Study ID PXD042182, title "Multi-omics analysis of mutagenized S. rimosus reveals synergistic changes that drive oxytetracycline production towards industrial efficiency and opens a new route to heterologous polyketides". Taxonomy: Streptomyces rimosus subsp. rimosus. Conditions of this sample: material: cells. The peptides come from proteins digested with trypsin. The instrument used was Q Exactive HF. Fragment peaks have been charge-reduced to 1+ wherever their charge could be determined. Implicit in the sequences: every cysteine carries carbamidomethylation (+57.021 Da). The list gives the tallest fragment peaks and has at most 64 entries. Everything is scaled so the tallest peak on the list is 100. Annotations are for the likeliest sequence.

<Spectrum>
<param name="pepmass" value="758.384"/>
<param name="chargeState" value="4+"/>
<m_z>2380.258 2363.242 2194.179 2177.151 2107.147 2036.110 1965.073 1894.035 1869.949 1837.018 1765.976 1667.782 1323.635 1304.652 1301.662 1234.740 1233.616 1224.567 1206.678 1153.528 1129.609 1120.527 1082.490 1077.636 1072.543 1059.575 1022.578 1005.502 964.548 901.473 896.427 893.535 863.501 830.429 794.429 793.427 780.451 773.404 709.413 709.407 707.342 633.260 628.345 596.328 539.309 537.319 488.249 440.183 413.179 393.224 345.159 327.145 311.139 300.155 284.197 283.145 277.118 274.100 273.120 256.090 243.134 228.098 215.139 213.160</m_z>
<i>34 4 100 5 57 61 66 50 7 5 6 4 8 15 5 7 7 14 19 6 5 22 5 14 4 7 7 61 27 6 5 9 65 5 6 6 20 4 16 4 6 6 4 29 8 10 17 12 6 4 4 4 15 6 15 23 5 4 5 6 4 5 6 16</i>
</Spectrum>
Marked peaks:
ion	m/z
y4+	539.31
y5+ +G	596.33
y6+ +L	709.41
y7+ +A	780.45
y8+ +L	893.54
y9+ +E	1022.58
y11+ +LV	1234.74
y15+	1765.98
y16+ +A	1837.02
y17+ +G	1894.04
y18+ +A	1965.07
y19+ +A	2036.11
y20+ +A	2107.15
y21+ +S	2194.18
y22+ +W	2380.26
b4+	273.12
y21-NH3+	2177.15
y22-NH3+	2363.24
b6-H2O+	413.18
b8-H2O+	633.26
int(LV)	213.16
int(EL-CO)	215.14
int(EL)	243.13
int(WSA-H2O)	327.15
int(WSA)	345.16
Proposed peptide: GGASGTGYWSAAAGAYRPDLVELALGHQVR
Est. probability: 99%
Theoretical neutral mass: 3029.5108 Da | Bonds covered: 16 of 29 | Source protein: Xylulose kinase (xylB3, A0ABY3Z861) | Protein positions: 170-199 | Order not shown by the fragments: G1-S4, G5-Y8, Y16-D19, L20-V21, H27-R30